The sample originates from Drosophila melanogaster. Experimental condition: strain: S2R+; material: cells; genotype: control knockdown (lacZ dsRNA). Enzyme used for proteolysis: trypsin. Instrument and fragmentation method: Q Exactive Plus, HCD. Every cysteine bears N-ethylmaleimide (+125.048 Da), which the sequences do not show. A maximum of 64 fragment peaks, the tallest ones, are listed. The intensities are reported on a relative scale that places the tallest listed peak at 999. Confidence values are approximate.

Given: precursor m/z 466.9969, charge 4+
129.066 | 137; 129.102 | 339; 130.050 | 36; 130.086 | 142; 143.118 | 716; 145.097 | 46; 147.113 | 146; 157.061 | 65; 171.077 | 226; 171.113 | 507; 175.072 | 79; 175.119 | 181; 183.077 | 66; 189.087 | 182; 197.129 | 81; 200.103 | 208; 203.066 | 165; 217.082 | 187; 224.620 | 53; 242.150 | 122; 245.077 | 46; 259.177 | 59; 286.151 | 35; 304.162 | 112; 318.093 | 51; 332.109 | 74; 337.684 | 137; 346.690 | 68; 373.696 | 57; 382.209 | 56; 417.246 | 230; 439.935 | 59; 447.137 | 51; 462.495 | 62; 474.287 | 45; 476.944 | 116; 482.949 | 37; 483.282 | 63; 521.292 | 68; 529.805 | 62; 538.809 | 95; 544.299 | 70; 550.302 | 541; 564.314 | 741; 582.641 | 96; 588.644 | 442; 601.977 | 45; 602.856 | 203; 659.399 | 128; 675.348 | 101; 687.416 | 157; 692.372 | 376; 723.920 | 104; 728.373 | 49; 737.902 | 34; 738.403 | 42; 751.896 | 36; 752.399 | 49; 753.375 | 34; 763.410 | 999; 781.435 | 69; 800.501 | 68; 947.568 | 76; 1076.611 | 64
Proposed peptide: TDSDELKEFISRPSLK - 99%
Elemental formula: C81H133N21O29 | Theoretical neutral mass: 1863.9578 Da | Precursor mass error: +0.4 ppm | Bonds covered: 11 of 15 | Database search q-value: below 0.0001 | Organism: Drosophila melanogaster | Measured neutral mass: 1863.958 Da
Fragment matches: y1-H2O = 129.102 | y1-NH3 = 130.086 | y1 = 147.113 | a2 = 189.087 | b2 = 217.082 | internal DSD = 318.093 | internal SDE = 332.109 | y11³⁺ = 439.935 | internal DSDE = 447.137 | parent-H2O⁴⁺ = 462.495 | y8²⁺ = 474.287 | y12³⁺ = 482.949 | y12³⁺ 13C = 483.282 | y13³⁺ = 521.292 | y9-H2O²⁺ = 529.805 | y9²⁺ = 538.809 | y14³⁺ = 550.302 | y15³⁺ = 588.644 | y10²⁺ = 602.856 | y11²⁺ = 659.399 | y6 = 687.416 | y12²⁺ = 723.920 | y13²⁺ = 781.435 | y7 = 800.501 | y8 = 947.568 | y9 = 1076.611
Another precursor seems to contribute: GLAQFLER [z=2] - b2 = 171.113 | y1 = 175.119 | b3 = 242.150 | y2 = 304.162 | y3 = 417.246 | y4 = 564.314 | y5 = 692.372 | y6 = 763.410